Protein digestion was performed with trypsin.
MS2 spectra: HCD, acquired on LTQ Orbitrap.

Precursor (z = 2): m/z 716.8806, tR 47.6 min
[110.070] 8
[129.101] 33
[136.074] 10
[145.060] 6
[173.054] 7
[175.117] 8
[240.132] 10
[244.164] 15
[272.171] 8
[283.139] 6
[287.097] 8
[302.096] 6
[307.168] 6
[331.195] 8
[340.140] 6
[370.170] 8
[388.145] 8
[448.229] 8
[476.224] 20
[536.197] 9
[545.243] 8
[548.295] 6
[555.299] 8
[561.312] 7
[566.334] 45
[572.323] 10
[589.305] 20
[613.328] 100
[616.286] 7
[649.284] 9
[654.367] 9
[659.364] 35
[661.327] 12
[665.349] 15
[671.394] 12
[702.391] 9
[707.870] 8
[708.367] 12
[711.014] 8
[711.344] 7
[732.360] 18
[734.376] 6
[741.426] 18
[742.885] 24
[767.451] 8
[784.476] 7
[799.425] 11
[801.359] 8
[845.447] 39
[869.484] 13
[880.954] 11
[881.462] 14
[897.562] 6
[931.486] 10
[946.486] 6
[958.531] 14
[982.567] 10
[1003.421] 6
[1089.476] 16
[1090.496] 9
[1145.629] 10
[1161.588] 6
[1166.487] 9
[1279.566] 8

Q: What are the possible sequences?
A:
1. DADYALLVGSRPR (secure)

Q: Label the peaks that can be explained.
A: y10 2+ 566.334, y12 2+ 659.364, y6 671.394, prec-NH3 2+ 708.367, imm Y 136.074, y5 572.323, b6 649.284, b5 536.197, y6-NH3 654.367, y2 272.171, y5-NH3 555.299, y7-NH3 767.451, y1 175.117, prec-H2O 2+ 707.870, y7 784.476, b11 1161.588, b3 302.096, y8 897.562